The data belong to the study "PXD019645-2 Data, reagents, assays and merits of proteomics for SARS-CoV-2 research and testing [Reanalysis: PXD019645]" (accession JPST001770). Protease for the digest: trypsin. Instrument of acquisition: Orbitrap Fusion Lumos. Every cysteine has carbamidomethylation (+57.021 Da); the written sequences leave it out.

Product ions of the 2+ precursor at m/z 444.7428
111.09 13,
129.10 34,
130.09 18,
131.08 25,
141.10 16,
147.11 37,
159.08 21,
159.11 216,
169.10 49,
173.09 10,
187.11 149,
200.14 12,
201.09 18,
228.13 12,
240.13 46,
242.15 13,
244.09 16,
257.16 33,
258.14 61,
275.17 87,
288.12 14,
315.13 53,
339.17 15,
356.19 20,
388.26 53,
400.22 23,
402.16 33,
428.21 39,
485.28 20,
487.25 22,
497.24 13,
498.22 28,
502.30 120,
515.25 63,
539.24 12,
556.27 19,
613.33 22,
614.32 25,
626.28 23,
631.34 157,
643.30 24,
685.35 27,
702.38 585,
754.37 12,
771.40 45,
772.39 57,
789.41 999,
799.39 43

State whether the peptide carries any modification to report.
No.

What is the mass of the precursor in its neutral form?
887.471 Da [(m/z − 1.00728) × 2].

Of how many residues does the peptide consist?
Residue count: 8.

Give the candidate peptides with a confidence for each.
VSAENLQK
Estimated probability: 0.99

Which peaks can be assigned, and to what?
129.10	y1-H2O
130.09	y1-NH3
131.08	int. SA-CO
147.11	y1
159.08	int. SA
159.11	a2
169.10	b2-H2O
173.09	int. AE-CO
187.11	b2
200.14	int. NL-CO
201.09	int. AE
228.13	int. NL
240.13	b3-H2O
242.15	int. LQ
244.09	int. EN
257.16	y2-H2O
258.14	b3
275.17	y2
288.12	int. SAE
315.13	int. AEN
356.19	int. NLQ
388.26	y3
402.16	int. SAEN
428.21	int. AENL
502.30	y4
613.33	y5-H2O
614.32	b6
631.34	y5
685.35	y6-NH3
702.38	y6
771.40	y7-H2O
772.39	y7-NH3
789.41	y7

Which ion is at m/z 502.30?
The peak at m/z 502.30 belongs to y4, i.e. the last 4 residues (NLQK), charge 1+.

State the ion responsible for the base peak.
m/z 789.41 is due to y7, that is, the last 7 residues (SAENLQK), charge 1+.

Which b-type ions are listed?
b2, b3 and b6.